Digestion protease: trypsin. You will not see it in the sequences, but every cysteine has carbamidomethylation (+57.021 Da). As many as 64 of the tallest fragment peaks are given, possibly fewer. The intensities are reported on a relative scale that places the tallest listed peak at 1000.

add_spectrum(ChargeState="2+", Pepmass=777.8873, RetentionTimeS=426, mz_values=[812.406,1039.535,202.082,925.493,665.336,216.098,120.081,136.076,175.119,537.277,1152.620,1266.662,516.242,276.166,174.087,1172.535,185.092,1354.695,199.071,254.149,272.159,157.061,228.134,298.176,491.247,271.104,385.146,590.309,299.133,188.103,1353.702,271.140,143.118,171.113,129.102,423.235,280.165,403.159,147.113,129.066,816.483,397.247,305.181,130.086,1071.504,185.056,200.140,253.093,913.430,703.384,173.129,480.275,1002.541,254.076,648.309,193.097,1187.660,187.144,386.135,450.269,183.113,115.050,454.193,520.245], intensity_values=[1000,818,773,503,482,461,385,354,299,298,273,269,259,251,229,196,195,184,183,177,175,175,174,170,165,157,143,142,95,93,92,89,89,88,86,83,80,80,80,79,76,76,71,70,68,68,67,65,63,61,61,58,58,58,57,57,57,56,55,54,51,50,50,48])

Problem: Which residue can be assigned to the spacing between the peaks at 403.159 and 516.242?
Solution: For a gap of 113.083, the match is leucine or isoleucine (L/I), with residue mass 113.084.

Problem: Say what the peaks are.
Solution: 120.08 (imm. F); 174.09 (a2); 175.12 (y1); 185.06 (b2-17); 200.14 (int. NL-28); 202.08 (b2); 228.13 (int. NL); 271.10 (b3-18); 276.17 (y2); 385.15 (b4-18); 386.14 (b4-17); 403.16 (b4); 423.24 (y3); 516.24 (b5); 520.25 (y4-17); 537.28 (y4); 648.31 (y5-17); 665.34 (y5); 812.41 (y6); 925.49 (y7); 1039.54 (y8); 1152.62 (y9); 1266.66 (y10); 1353.70 (y11)

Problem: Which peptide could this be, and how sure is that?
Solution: NSSNLNLFQNFTR
Probability correct: 99%
Also possible: none

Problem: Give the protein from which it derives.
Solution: Outer membrane protein (HG562_05400, A0AAE7P4M6, Helicobacter pylori), residues 63 to 75; number of other genes with the same peptide: 1.

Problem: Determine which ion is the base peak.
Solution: For m/z 812.406, the assignment is y6: the last 6 residues (FQNFTR), charge 1+.

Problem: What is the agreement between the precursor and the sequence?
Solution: Taking 777.8866 as the calculated m/z, the error equals +0.9 ppm.